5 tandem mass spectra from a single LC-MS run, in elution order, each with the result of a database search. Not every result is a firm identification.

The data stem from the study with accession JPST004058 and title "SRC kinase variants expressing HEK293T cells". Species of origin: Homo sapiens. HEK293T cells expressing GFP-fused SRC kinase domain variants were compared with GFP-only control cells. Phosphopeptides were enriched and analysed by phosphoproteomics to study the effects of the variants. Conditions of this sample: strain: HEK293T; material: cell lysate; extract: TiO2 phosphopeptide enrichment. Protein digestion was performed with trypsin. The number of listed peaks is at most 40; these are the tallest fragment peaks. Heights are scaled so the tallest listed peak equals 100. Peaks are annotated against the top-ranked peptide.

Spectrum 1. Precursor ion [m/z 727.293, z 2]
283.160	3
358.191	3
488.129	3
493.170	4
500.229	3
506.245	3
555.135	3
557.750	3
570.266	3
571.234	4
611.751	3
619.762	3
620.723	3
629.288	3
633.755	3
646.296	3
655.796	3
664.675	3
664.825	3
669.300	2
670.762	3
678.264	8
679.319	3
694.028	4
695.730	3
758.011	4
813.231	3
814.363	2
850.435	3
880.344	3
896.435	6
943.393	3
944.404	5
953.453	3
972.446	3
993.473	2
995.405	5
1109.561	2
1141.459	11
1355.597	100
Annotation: none
Leading candidate: unassigned

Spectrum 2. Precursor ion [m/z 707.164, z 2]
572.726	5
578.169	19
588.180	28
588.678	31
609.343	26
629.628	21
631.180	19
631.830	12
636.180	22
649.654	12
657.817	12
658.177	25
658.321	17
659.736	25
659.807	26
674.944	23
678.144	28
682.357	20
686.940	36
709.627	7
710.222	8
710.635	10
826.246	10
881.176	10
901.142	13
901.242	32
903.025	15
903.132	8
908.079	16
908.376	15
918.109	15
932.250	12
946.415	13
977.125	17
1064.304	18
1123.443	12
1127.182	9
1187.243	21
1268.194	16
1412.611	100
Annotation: none
Leading candidate: none found

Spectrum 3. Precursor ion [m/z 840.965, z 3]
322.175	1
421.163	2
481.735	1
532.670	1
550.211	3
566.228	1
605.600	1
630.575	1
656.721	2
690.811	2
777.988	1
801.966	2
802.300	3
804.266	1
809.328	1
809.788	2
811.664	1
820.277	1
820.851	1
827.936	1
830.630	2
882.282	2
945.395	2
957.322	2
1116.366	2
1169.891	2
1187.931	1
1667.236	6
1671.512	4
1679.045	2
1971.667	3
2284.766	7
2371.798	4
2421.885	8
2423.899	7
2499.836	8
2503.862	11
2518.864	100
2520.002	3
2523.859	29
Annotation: none
Leading candidate: no reliable match

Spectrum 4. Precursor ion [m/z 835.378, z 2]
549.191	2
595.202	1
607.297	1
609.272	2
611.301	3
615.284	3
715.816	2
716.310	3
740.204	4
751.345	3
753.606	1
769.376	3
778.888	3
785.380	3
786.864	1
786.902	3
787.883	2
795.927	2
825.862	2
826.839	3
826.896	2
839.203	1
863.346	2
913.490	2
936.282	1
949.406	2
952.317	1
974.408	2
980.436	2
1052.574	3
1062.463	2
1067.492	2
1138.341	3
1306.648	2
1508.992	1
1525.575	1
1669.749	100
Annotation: none
Leading candidate: not identified

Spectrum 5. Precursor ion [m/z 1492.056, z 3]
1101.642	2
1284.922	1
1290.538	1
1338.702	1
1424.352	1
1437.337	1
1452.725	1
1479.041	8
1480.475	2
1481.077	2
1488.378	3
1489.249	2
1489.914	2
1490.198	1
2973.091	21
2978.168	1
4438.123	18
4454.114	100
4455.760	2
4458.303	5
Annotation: none
Leading candidate: unidentified